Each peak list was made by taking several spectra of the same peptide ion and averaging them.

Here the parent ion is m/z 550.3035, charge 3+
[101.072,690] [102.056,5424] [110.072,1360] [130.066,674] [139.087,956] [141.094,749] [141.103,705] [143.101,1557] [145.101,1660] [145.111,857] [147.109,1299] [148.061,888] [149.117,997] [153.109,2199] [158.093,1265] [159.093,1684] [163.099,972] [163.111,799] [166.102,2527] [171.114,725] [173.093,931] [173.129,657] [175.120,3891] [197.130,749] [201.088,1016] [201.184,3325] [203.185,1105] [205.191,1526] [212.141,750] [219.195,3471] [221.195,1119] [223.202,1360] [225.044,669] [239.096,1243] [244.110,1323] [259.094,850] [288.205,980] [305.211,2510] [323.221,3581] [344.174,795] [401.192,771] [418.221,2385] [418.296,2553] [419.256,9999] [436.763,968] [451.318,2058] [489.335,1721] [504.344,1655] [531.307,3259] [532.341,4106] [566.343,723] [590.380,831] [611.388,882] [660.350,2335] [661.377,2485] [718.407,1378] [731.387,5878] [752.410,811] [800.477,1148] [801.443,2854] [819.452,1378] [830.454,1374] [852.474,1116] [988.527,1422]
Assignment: [+304.2054]-NIEGTVAEIGWR
Confidence in the match: almost certain
Modifications: an iTRAQ 8-plex tag on the N-terminus; Monoisotopic mass: 1647.8887 Da; Explained intensity: 53%; Cleavages seen: 10 of 11; Protein's organism: Escherichia coli; Order taken from the database: G10-W11
Labelled peaks: E immonium 102.056, y1-17 158.093, W immonium 159.093, int. VA 171.114, int. AE-28 173.093, y1 175.120, int. AE 201.088, int. GW 244.110, intact tag 305.211, y2-17 344.174, y3-17 401.192, y3 418.221, b1 419.256, a2 504.344, y4 531.307, b2 532.341, y5 660.350, b3 661.377, b4 718.407, y6 731.387, b5-18 801.443, b5 819.452, y7 830.454, y9 988.527

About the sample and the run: Material from Escherichia coli was analysed. These are HCD spectra.